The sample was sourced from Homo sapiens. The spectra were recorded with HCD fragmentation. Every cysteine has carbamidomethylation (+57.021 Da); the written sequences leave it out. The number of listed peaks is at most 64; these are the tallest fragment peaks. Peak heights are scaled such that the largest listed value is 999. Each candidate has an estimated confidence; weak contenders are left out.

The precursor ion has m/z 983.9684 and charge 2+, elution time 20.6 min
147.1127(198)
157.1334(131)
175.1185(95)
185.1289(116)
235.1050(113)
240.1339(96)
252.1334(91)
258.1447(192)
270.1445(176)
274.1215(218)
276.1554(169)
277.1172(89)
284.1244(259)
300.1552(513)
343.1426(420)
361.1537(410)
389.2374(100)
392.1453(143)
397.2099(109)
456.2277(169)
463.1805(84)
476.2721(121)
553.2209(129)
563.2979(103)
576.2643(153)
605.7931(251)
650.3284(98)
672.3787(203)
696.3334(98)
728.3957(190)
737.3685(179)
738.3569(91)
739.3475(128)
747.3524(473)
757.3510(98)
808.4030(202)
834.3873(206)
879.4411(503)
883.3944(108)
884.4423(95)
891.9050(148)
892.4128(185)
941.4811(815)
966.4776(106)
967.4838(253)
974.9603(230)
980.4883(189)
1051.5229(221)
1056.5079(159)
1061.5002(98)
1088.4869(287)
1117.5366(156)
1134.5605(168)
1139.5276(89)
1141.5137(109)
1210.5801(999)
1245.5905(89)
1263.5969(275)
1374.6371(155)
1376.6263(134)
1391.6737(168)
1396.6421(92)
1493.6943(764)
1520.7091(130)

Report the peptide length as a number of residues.
Peptide length = 18 residues.

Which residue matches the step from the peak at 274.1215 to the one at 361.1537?
Observed difference: 87.0322. Matching residue: serine (S). Residue mass: 87.0320.

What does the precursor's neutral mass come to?
Neutral mass = 2 × (m/z − 1.00728) = 1965.922 Da.

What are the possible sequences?
LCSLPGEPGN[+0.9840]GPDQQLQR
P(correct): 0.99

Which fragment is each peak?
y_1 = 175.1185; b_2 = 274.1215; int PGE = 284.1244; b_3-H2O = 343.1426; b_3 = 361.1537; int LPGE = 397.2099; b_4-H2O = 456.2277; int PGEPGN[+0.9840] = 553.2209; y_11^2 = 605.7931; y_5 = 672.3787; b_7-H2O = 739.3475; y_14^2 = 747.3524; b_7 = 757.3510; y_8 = 941.4811; p-H2O^2 = 974.9603; y_9 = 1056.5079; y_11 = 1210.5801; y_13 = 1396.6421; y_14 = 1493.6943

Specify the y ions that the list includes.
y1, y5, y8, y9, y11, y13 and y14.

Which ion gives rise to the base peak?
The peak at m/z 1210.5801 is assigned to y_11, which represents the last 11 residues (PGNGPDQQLQR), charge 1+.

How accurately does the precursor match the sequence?
Theory gives m/z 983.9680; the error is then +0.4 ppm.